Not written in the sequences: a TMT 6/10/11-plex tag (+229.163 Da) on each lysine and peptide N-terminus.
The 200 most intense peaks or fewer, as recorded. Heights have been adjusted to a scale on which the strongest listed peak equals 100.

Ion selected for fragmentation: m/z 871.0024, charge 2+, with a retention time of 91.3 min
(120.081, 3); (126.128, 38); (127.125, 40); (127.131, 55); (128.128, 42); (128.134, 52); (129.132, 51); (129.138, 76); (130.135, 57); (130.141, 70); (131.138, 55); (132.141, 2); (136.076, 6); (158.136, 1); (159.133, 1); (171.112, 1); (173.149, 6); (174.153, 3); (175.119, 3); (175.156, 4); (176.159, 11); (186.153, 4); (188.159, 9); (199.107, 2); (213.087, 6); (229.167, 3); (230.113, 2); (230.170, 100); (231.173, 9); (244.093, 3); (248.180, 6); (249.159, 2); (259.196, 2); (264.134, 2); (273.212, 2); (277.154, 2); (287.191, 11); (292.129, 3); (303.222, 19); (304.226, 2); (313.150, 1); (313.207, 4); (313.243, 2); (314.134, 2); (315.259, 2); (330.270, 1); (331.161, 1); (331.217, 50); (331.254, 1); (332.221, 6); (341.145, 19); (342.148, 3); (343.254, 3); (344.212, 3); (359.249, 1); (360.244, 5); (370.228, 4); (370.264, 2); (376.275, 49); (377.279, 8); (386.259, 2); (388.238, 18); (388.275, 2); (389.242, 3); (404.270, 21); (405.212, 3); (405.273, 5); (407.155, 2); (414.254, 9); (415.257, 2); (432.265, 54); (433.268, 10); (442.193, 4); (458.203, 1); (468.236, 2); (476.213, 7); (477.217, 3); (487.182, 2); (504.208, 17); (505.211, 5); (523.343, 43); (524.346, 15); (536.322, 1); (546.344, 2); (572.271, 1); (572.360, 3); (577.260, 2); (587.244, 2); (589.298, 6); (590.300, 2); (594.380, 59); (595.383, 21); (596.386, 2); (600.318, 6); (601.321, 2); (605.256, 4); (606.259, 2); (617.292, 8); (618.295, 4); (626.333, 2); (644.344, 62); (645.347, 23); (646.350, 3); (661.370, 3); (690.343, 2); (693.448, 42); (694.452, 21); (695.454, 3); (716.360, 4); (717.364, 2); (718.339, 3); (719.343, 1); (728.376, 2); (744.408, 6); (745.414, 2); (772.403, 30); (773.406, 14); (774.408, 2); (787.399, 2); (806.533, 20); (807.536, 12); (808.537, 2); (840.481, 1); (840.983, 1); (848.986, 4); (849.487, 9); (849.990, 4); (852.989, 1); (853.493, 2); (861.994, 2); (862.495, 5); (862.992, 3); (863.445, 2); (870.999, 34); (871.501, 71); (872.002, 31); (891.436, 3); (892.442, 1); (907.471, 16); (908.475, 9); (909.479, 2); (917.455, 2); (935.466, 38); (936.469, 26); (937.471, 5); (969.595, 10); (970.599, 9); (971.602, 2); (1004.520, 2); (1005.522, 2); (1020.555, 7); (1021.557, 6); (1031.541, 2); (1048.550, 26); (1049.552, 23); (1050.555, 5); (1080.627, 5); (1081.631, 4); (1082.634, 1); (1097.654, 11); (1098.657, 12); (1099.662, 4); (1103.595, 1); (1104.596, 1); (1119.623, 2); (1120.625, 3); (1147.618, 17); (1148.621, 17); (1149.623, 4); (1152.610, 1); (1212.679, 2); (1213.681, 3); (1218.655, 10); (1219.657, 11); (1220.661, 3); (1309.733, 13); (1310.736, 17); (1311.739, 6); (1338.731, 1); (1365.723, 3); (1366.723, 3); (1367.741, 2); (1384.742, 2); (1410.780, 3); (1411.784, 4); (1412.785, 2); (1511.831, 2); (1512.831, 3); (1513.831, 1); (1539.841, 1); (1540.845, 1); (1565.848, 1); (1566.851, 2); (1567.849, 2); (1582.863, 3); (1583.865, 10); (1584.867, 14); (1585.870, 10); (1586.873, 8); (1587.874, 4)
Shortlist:
* TTPDQYIVAFK (prob. 99%)
Chemical formula: C76[13C]8H131N15[15N]2O22
Monoisotopic mass: 1739.9864 Da
Precursor mass error: +2.2 ppm
Explained intensity: 86%
Backbone bonds with an ion: 10 of 10
From protein: Xanthine dehydrogenase (ry, P10351)
Location: 414-424
Organism: Drosophila melanogaster
Residues the ladder does not order: none
Peak annotations: y1 +K = 376.275 | y2 +F = 523.343 | y3 +A = 594.380 | y4 +V = 693.448 | y5 +I = 806.533 | y6 +Y = 969.595 | y7 +Q = 1097.654 | y8 +D = 1212.679 | y9 +P = 1309.733 | y10 +T = 1410.780 | b1 +T = 331.217 | b2 +T = 432.265 | b4 +PD = 644.344 | b5 +Q = 772.403 | b6 +Y = 935.466 | b7 +I = 1048.550 | b8 +V = 1147.618 | b9 +A = 1218.655 | b10 +F = 1365.723 | y1-17 = 359.249 | y7-17 = 1080.627 | b2-18 = 414.254 | b4-18 = 626.333 | b6-18 = 917.455 | a1 = 303.222 | a2 = 404.270 | a5 = 744.408 | a6 = 907.471 | a7 = 1020.555 | a8 = 1119.623 | p-18^2+ = 861.994 | p^2+ = 870.999 | int VA = 171.112 | int TP = 199.107 | int PD = 213.087 | int DQ = 244.093 | int YI-28 = 249.159 | int QY-28 = 264.134 | int YI = 277.154 | int QY = 292.129 | int TPD = 314.134 | int PDQ = 341.145 | int QYI = 405.212 | int DQY = 407.155 | int TPDQ = 442.193 | int PDQY = 504.208 | int PDQYI = 617.292 | int PDQYIV = 716.360 | immonium F = 120.081 | immonium Y = 136.076 | whole tag = 230.170 | tag reporter = 126.128 | tag reporter = 127.125 | tag reporter = 127.131 | tag reporter = 128.128 | tag reporter = 128.134 | tag reporter = 129.132 | tag reporter = 129.138 | tag reporter = 130.135 | tag reporter = 130.141 | tag reporter = 131.138 | tag reporter M+1 = 132.141 | whole tag M+1 = 231.173 | a1 M+1 = 304.226 | b1 M+1 = 332.221 | int PDQ M+1 = 342.148 | y1 M+1 = 377.279 | a2 M+1 = 405.273 | b2-18 M+1 = 415.257 | b2 M+1 = 433.268 | int PDQY M+1 = 505.211 | y2 M+1 = 524.346 | y3 M+1 = 595.383 | y3 M+2 = 596.386 | int PDQYI M+1 = 618.295 | b4 M+1 = 645.347 | b4 M+2 = 646.350 | y4 M+1 = 694.452 | y4 M+2 = 695.454 | int PDQYIV M+1 = 717.364 | a5 M+1 = 745.414 | b5 M+1 = 773.406 | b5 M+2 = 774.408 | y5 M+1 = 807.536 | y5 M+2 = 808.537 | p^2+ M+1 = 871.501 | p^2+ M+2 = 872.002 | a6 M+1 = 908.475 | a6 M+2 = 909.479 | b6 M+1 = 936.469 | b6 M+2 = 937.471 | y6 M+1 = 970.599 | y6 M+2 = 971.602 | a7 M+1 = 1021.557 | b7 M+1 = 1049.552 | b7 M+2 = 1050.555 | y7-17 M+1 = 1081.631 | y7-17 M+2 = 1082.634 | y7 M+1 = 1098.657 | y7 M+2 = 1099.662 | a8 M+1 = 1120.625 | b8 M+1 = 1148.621 | b8 M+2 = 1149.623 | y8 M+1 = 1213.681 | b9 M+1 = 1219.657 | b9 M+2 = 1220.661 | y9 M+1 = 1310.736 | y9 M+2 = 1311.739 | b10 M+1 = 1366.723 | y10 M+1 = 1411.784 | y10 M+2 = 1412.785

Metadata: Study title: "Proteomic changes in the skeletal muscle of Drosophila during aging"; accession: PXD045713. Sample organism: Drosophila melanogaster. Recorded for this sample: run type: fraction series; strain: w1118; material: thorax (skeletal muscle), male; mixed conditions: age 1 week and 8 weeks; fraction: 1. Proteolytic enzyme: trypsin. These are HCD spectra acquired on Orbitrap Fusion.